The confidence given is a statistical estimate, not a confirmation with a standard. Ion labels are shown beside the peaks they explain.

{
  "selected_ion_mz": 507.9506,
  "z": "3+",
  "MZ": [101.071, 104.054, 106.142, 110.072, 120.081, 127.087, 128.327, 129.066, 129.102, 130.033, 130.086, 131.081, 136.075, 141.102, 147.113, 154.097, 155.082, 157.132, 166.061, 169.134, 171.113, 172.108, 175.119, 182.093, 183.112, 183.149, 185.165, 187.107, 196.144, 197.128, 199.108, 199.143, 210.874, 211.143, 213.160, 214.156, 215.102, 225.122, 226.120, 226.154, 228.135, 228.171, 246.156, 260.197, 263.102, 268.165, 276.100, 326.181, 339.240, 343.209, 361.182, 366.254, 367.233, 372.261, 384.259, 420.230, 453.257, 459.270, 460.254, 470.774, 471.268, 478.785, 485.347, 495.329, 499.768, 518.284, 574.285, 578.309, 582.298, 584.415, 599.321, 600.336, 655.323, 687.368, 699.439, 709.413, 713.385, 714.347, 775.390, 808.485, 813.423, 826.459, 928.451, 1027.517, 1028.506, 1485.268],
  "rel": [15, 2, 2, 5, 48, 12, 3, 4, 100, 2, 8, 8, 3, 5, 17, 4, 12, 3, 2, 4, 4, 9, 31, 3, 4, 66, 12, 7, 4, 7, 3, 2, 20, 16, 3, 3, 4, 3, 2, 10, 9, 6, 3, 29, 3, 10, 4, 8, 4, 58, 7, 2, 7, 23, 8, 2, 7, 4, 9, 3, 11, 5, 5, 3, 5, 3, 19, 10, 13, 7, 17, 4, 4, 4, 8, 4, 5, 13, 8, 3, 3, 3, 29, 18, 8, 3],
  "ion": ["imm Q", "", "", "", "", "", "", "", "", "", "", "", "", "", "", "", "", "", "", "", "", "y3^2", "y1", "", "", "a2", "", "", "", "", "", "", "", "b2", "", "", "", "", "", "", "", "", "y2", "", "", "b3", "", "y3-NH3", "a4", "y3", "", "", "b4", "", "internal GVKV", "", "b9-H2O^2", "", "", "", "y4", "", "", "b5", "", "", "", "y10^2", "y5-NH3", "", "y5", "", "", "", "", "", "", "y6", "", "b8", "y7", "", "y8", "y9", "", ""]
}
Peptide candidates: {"PLGVKVDVDQQPAR": "99%"}
PTMs: none | Molecular formula: C66H112N20O21 | Explained intensity: 40% | Bond coverage: 12 of 13 | Taxon: Bacillus subtilis | Observed mass: 1520.830 Da

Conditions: Sample from Bacillus subtilis subsp. subtilis str. 168. Sample details: strain: 168. Enzyme used for proteolysis: trypsin. The experiment used Q Exactive as its mass spectrometer.